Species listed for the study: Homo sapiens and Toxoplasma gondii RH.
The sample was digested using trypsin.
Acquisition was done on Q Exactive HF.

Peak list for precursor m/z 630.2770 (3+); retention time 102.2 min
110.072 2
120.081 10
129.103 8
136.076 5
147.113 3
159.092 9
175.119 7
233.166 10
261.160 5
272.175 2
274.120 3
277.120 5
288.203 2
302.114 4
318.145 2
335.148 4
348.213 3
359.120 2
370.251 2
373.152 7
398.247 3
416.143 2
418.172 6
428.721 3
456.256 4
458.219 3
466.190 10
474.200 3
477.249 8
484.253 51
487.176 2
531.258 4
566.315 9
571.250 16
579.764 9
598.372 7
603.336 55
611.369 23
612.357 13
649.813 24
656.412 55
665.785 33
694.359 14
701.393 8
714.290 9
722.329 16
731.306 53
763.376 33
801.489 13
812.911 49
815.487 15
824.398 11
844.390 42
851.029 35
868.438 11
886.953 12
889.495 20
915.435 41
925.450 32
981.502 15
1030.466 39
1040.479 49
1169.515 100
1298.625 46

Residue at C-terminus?
Arginine (R)

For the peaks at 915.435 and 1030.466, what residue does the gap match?
Observed difference: 115.031. Matching residue: aspartate (D). Residue mass: 115.027.

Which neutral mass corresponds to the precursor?
(m/z − 1.00728) × 3 = 1887.809 Da.

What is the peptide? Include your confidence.
GSDWLGDQDAIQHMC(cam)R (firm)

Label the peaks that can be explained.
{"731.306": "b7", "844.390": "y6", "915.435": "y7", "1030.466": "y8", "665.785": "y11++", "571.250": "y9-NH3++", "722.329": "y12++", "466.190": "y3", "714.290": "y5-NH3", "579.764": "y9++", "159.092": "Imm-W", "175.119": "y1", "335.148": "y2", "458.219": "y7++", "416.143": "int(GDQD)", "359.120": "int(DQD)", "110.072": "Imm-H"}

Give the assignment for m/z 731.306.
It is b7 at m/z 731.306: the first 7 residues (GSDWLGD), charge 1+.

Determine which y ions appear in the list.
y1, y2, y3, y6, y7, y8, y9, y11 and y12.

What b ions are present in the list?
b7.